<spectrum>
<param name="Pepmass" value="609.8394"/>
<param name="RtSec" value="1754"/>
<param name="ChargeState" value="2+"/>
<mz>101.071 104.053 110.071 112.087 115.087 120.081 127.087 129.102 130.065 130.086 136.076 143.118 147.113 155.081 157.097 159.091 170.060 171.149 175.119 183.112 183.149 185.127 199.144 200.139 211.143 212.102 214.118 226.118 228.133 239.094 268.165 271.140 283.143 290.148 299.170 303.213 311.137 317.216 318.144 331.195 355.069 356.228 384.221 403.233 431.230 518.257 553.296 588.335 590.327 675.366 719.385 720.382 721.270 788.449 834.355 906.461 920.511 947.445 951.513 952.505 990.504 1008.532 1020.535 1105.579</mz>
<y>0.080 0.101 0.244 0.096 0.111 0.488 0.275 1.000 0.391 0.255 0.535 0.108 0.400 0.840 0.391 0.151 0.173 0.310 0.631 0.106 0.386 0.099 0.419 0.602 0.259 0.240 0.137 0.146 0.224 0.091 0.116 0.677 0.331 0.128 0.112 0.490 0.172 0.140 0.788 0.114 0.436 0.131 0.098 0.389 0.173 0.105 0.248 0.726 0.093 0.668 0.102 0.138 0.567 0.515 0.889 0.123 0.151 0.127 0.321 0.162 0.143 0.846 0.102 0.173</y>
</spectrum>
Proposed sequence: LPGYLSP(+15.99)SAGLK (prob. 35%); else LPGYLSP(+15.99)SAGIK (prob. 35%)
Precursor neutral mass: 1217.664 Da
Peak annotations for the first candidate: 129.102 is y1-H2O, 130.086 is y1-NH3, 136.076 is imm Y, 147.113 is y1, 183.149 is a2, 211.143 is b2, 268.165 is b3, 317.216 is y3, 318.144 is internal PGY, 403.233 is a4, 431.230 is b4, 518.257 is internal PGYLS, 553.296 is y11²⁺, 588.335 is y6, 675.366 is y7, 788.449 is y8, 951.513 is y9, 1008.532 is y10, 1105.579 is y11

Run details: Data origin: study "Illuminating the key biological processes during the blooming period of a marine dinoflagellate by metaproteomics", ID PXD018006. Organism of origin: Prorocentrum donghaiense. Sample conditions: material: cells (field phytoplankton); setting: coastal sea, dinoflagellate bloom area; extract: tryptic peptides, high-pH reversed-phase fraction. Proteolysis was carried out with trypsin. Instrument: Q Exactive HF (fragmentation by HCD).